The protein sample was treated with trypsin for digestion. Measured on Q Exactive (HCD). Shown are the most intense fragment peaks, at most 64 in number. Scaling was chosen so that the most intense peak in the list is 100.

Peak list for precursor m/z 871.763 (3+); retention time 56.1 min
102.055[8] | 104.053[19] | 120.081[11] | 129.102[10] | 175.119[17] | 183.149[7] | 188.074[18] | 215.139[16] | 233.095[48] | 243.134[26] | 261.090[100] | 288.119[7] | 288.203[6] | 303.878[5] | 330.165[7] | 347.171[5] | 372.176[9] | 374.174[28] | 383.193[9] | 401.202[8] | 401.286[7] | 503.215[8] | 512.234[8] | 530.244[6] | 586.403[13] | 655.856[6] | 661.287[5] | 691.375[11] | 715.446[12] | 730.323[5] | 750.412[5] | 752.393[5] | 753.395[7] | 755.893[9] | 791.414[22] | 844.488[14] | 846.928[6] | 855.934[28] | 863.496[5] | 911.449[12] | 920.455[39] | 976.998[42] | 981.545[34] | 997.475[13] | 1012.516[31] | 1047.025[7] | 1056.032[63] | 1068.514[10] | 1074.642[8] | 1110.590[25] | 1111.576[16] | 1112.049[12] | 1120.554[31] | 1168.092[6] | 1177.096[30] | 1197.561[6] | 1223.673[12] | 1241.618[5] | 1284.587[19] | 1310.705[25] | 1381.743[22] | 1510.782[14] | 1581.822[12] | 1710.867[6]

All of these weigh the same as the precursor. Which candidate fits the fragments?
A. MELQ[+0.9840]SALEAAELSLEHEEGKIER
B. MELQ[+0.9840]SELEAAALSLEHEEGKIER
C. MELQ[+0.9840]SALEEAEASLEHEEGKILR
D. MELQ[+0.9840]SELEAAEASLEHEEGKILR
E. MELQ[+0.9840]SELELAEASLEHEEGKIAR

Best fit: C

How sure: confident
Marked peaks:
* 102.055 = imm(E)
* 104.053 = imm(M)
* 175.119 = y1
* 215.139 = int(EL-CO)
* 233.095 = a2
* 243.134 = int(EL)
* 261.090 = b2
* 288.119 = int(Q[+0.9840]SA)
* 288.203 = y2
* 330.165 = int(LQ[+0.9840]S)
* 372.176 = int(ELQ[+0.9840])
* 374.174 = b3
* 401.202 = int(LQ[+0.9840]SA)
* 401.286 = y3
* 503.215 = b4
* 586.403 = y5
* 655.856 = y11 2+
* 661.287 = b6
* 691.375 = y12 2+
* 715.446 = y6
* 755.893 = y13 2+
* 791.414 = y14 2+
* 844.488 = y7
* 846.928 = y15-H2O 2+
* 855.934 = y15 2+
* 911.449 = y16-H2O 2+
* 920.455 = y16 2+
* 976.998 = y17 2+
* 981.545 = y8
* 1012.516 = y18 2+
* 1047.025 = y19-H2O 2+
* 1056.032 = y19 2+
* 1110.590 = y9
* 1112.049 = y20-NH3 2+
* 1120.554 = y20 2+
* 1168.092 = y21-H2O 2+
* 1177.096 = y21 2+
* 1223.673 = y10
* 1241.618 = y22 2+
* 1310.705 = y11
* 1381.743 = y12
* 1510.782 = y13
* 1581.822 = y14
* 1710.867 = y15